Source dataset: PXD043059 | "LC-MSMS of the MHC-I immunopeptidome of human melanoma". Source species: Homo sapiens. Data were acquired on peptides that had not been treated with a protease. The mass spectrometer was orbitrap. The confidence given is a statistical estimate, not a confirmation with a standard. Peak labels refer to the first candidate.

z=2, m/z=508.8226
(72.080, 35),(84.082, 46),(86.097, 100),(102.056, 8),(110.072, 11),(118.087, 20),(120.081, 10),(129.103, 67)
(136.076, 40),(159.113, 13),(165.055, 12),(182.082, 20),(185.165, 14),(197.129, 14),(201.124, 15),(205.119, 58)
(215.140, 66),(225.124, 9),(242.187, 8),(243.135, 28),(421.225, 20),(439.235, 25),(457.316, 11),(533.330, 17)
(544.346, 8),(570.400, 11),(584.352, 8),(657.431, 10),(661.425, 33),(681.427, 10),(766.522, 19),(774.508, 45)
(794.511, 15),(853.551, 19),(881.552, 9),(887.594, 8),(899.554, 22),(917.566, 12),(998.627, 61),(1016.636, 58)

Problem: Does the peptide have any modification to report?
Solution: The answer is no.

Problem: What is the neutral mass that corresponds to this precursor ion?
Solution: The expression (m/z − 1.00728) × 2 evaluates to 1015.631 Da.

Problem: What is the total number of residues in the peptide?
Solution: It contains 9 residues.

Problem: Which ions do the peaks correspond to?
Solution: 118.087 y1, 205.119 y2, 533.330 y5, 661.425 y6, 774.508 y7, 887.594 y8, 243.135 b2, 899.554 b8, 225.124 b2-H2O, 681.427 b6-H2O, 794.511 b7-H2O, 881.552 b8-H2O, 102.056 a1, 215.140 a2, 1016.636 parent, 201.124 int SI, 242.187 int LK, 457.316 int LKKS, 72.080 immonium V, 84.082 immonium K-NH3, 86.097 immonium L/I

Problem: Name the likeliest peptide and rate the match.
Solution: ELLKKSISV [0.99]

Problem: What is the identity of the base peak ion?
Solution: You are looking at immonium L/I at m/z 86.097, which corresponds to the immonium ion of leucine or isoleucine.